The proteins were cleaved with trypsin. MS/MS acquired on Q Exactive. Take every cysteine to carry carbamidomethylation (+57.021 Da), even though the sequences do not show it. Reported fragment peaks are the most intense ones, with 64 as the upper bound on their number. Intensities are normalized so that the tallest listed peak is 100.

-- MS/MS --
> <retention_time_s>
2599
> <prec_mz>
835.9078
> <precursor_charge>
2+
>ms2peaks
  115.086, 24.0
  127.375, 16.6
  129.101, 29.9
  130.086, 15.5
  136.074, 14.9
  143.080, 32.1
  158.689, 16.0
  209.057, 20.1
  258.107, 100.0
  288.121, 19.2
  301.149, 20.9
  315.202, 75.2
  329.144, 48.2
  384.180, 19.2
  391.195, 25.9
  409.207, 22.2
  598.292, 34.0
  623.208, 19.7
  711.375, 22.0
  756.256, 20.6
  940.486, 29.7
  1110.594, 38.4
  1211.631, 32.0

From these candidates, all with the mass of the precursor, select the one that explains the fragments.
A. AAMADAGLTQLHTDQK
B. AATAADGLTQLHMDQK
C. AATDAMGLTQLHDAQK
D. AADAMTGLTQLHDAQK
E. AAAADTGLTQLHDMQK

The answer is AADAMTGLTQLHDAQK, option D.

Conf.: very high
Assigned peaks: y(5) at 598.292; y(6) at 711.375; y(8) at 940.486; y(10) at 1110.594; y(11) at 1211.631; b(2) at 143.080; b(3) at 258.107; b(4) at 329.144; y(1)-H2O at 129.101; y(1)-NH3 at 130.086; a(2) at 115.086; a(4) at 301.149